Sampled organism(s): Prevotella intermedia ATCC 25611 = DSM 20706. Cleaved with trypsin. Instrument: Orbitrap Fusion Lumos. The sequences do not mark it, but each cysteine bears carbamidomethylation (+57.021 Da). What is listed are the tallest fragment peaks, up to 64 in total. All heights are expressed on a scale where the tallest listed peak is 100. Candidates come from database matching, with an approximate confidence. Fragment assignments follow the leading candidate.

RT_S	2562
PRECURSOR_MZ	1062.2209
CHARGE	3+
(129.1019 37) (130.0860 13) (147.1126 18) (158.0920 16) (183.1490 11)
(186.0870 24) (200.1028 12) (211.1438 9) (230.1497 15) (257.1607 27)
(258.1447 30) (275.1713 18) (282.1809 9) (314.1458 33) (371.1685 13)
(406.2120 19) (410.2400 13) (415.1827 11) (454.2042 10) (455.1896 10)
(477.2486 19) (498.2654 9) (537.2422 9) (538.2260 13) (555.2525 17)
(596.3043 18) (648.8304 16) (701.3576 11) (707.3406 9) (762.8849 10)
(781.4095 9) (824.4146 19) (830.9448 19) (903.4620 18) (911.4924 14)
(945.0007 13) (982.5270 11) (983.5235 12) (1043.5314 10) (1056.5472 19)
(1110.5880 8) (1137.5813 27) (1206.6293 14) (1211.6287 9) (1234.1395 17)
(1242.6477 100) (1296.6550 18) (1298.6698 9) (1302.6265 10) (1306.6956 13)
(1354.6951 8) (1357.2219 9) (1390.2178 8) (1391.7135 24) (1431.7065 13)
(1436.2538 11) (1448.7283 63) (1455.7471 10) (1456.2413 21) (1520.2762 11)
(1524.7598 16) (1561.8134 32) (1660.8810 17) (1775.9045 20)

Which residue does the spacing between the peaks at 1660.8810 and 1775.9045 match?
That is a gap of 115.0235, so it matches aspartate (D) (residue mass 115.0269).

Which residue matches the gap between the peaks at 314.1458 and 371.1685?
Gap of 57.0227 observed, consistent with residue mass 57.0215 for glycine (G).

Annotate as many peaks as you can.
m/z 147.1126: y1 +K
m/z 275.1713: y2 +Q
m/z 406.2120: y3 +M
m/z 477.2486: y4 +A
m/z 707.3406: y6 +TE
m/z 903.4620: y8 +PV
m/z 1206.6293: y10 +FR
m/z 1391.7135: y12 +GQ
m/z 1448.7283: y13 +G
m/z 1561.8134: y14 +L
m/z 781.4095: y14(2+)
m/z 1660.8810: y15 +V
m/z 830.9448: y15(2+)
m/z 1775.9045: y16 +D
m/z 945.0007: y17(2+) +I
m/z 1137.5813: y21(2+)
m/z 1242.6477: y23(2+) +PI
m/z 1306.6956: y24(2+) +K
m/z 1357.2219: y25(2+) +T
m/z 1436.2538: y27(2+) +GT
m/z 186.0870: b2 +NA
m/z 314.1458: b3 +Q
m/z 371.1685: b4 +G
m/z 701.3576: b7 +TTK
m/z 911.4924: b9 +PI
m/z 982.5270: b10 +A
m/z 1110.5880: b11 +Q
m/z 1296.6550: b13 +AD
m/z 648.8304: b13(2+)
m/z 1524.7598: b15 +ID
m/z 762.8849: b15(2+)
m/z 1354.6951: b26(2+)
m/z 1390.2178: b27(2+) +A
m/z 1455.7471: b28(2+) +M
m/z 129.1019: y1-H2O
m/z 130.0860: y1-NH3
m/z 257.1607: y2-H2O
m/z 258.1447: y2-NH3
m/z 1431.7065: y13-NH3
m/z 1234.1395: y23-NH3(2+)
m/z 454.2042: b5-H2O
m/z 455.1896: b5-NH3
m/z 555.2525: b6-H2O
m/z 158.0920: a2
m/z 1056.5472: prec-NH3(3+)
m/z 183.1490: internal PI-CO
m/z 200.1028: internal AQ
m/z 211.1438: internal PI
m/z 230.1497: internal TK
m/z 282.1809: internal PIA
m/z 410.2400: internal PIAQ
m/z 415.1827: internal ADID
m/z 596.3043: internal PIAQAD
m/z 983.5235: b10+i
m/z 1456.2413: b28(2+)+i

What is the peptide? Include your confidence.
NAQGTTKPIAQADIDVLGGQFRPVTEAMQK 99%

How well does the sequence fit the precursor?
Calculated m/z 1062.2188 implies an error of +2.0 ppm.

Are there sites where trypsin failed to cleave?
Missed sites: 0.

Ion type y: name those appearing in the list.
y1, y2, y3, y4, y6, y8, y10, y12, y13, y14, y15, y16, y17, y21, y23, y24, y25 and y27.

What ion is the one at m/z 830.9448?
The peak at m/z 830.9448 comes from y15(2+), that is, the last 15 residues (VLGGQFRPVTEAMQK), charge 2+.